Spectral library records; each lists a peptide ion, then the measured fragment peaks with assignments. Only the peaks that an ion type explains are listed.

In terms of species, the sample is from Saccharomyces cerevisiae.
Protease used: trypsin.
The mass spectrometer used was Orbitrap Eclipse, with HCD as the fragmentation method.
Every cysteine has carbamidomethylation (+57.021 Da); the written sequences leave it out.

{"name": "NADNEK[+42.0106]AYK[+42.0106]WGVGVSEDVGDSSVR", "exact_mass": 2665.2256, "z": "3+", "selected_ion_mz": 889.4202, "ions": [[158.093, 10, "a2"], [159.092, 26, "immonium W"], [175.120, 36, "y1"], [186.089, 7, "b2"], [217.083, 6, "int SE"], [244.109, 12, "int WG"], [301.115, 6, "b3"], [329.199, 7, "int K[+42.0106]W-CO"], [332.110, 9, "int SED"], [334.177, 12, "int YK[+42.0106]"], [357.192, 6, "int K[+42.0106]W"], [405.214, 9, "int K[+42.0106]AY"], [414.200, 8, "int NEK[+42.0106]"], [448.253, 37, "y4"], [485.236, 6, "int NEK[+42.0106]A"], [544.202, 11, "b5"], [563.278, 9, "y5"], [620.301, 42, "y6"], [681.304, 6, "b11^2+"], [697.279, 6, "b6-NH3"], [714.310, 10, "b6"], [719.369, 38, "y7"], [768.319, 10, "b7-NH3"], [785.341, 13, "b7"], [834.396, 35, "y8"], [931.381, 9, "b8-NH3"], [948.404, 11, "b8"], [963.441, 23, "y9"], [1050.470, 100, "y10"], [1118.511, 10, "b9"], [1119.512, 11, "b9 iso1"], [1149.538, 15, "y11"], [1206.561, 72, "y12"], [1305.619, 9, "y13"], [1361.615, 10, "b11"], [1362.648, 28, "y14"], [1548.733, 13, "y15"]]}
Estimated confidence: highly likely

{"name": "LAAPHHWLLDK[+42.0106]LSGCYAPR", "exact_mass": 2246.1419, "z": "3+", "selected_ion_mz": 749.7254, "ions": [[157.134, 15, "a2"], [175.119, 32, "y1"], [185.129, 15, "b2"], [258.145, 9, "int LSG"], [272.173, 13, "y2"], [399.223, 8, "int LDK[+42.0106]"], [506.273, 13, "y4"], [627.338, 9, "b6"], [662.862, 18, "b11^2+"], [723.323, 34, "y6"], [810.355, 100, "y7"], [923.440, 42, "y8"], [926.496, 13, "b8"], [1093.541, 15, "y9"], [1154.616, 18, "b10"], [1155.617, 20, "b10 iso1"], [1208.570, 14, "y10"], [1324.713, 8, "b11"]]}
Estimated confidence: almost certain

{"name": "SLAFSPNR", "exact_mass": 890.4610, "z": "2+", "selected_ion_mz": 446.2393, "ions": [[120.081, 5, "immonium F"], [157.134, 1, "int LA-CO"], [158.093, 2, "y1-NH3"], [173.129, 100, "a2"], [175.120, 13, "y1"], [185.129, 1, "int LA"], [191.119, 5, "int AF-CO"], [201.124, 30, "b2"], [212.104, 2, "int PN"], [219.114, 2, "int AF"], [272.136, 2, "y2-NH3"], [272.162, 6, "b3"], [369.189, 9, "y3-NH3"], [386.216, 10, "y3"], [456.222, 4, "y4-NH3"], [473.248, 22, "y4"], [602.306, 2, "y5-H2O"], [603.296, 1, "y5-NH3"], [620.317, 27, "y5"], [674.330, 2, "y6-NH3"], [691.353, 67, "y6"]]}
Estimated confidence: almost certain

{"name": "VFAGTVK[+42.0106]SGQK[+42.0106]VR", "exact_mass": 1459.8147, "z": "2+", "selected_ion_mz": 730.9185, "ions": [[126.092, 6, "immonium K(ac)-NH3"], [175.120, 10, "y1"], [191.119, 2, "int FA-CO"], [212.104, 3, "int AGT-H2O"], [219.114, 3, "int FA"], [219.150, 44, "a2"], [230.115, 4, "int AGT"], [240.135, 4, "int K[+42.0106]S-H2O"], [247.145, 36, "b2"], [258.146, 2, "int K[+42.0106]S"], [270.183, 4, "int VK[+42.0106]"], [274.189, 6, "y2"], [276.136, 4, "int FAG"], [318.183, 7, "b3"], [329.184, 4, "int AGTV"], [375.205, 3, "b4"], [377.184, 3, "int FAGT"], [428.252, 3, "int GTVK[+42.0106]"], [443.227, 2, "int K[+42.0106]SGQ"], [443.761, 7, "y7^2+"], [444.295, 7, "y3"], [448.258, 4, "a5"], [458.242, 16, "b5-H2O"], [476.253, 5, "b5"], [493.295, 4, "y8^2+"], [534.814, 3, "y9-H2O^2+"], [547.327, 2, "a6"], [557.311, 7, "b6-H2O"], [563.325, 7, "y10-H2O^2+"], [572.354, 5, "y4"], [575.322, 2, "b6"], [598.844, 8, "y11-H2O^2+"], [607.849, 2, "y11^2+"], [629.375, 32, "y5"], [672.378, 5, "y12-H2O^2+"], [681.383, 2, "y12^2+"], [699.384, 2, "y6-NH3"], [716.408, 88, "y6"], [721.913, 3, "precursor-H2O^2+"], [727.416, 2, "b7-H2O"], [868.504, 2, "y7-H2O"], [869.492, 3, "y7-NH3"], [886.513, 100, "y7"], [985.583, 44, "y8"], [1086.631, 19, "y9"], [1125.642, 6, "y10-H2O"], [1143.652, 46, "y10"], [1196.679, 8, "y11-H2O"], [1214.690, 49, "y11"], [1361.761, 3, "y12"]]}
Estimated confidence: highly likely

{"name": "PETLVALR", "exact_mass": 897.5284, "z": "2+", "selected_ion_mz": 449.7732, "ions": [[143.118, 1, "int VA-CO"], [157.134, 1, "int AL-CO"], [158.093, 3, "y1-NH3"], [171.113, 1, "int VA"], [175.120, 20, "y1"], [185.129, 1, "int AL"], [187.145, 3, "int TL-CO"], [199.108, 55, "a2"], [213.088, 2, "int ET-H2O"], [215.140, 4, "int TL"], [227.104, 37, "b2"], [231.099, 1, "int ET"], [271.177, 6, "y2-NH3"], [284.198, 2, "int LVA"], [288.204, 4, "y2"], [310.141, 6, "b3-H2O"], [314.209, 4, "int TLV"], [326.172, 2, "int ETL-H2O"], [328.152, 14, "b3"], [342.215, 7, "y3-NH3"], [344.182, 2, "int ETL"], [359.241, 15, "y3"], [385.247, 3, "int TLVA"], [413.241, 2, "a4"], [423.225, 2, "b4-H2O"], [440.767, 6, "precursor-H2O^2+"], [441.235, 2, "b4"], [441.281, 2, "y4-NH3"], [458.310, 31, "y4"], [571.394, 26, "y5"], [654.431, 3, "y6-H2O"], [655.422, 2, "y6-NH3"], [672.442, 100, "y6"], [783.474, 18, "y7-H2O"], [801.485, 71, "y7"]]}
Estimated confidence: almost certain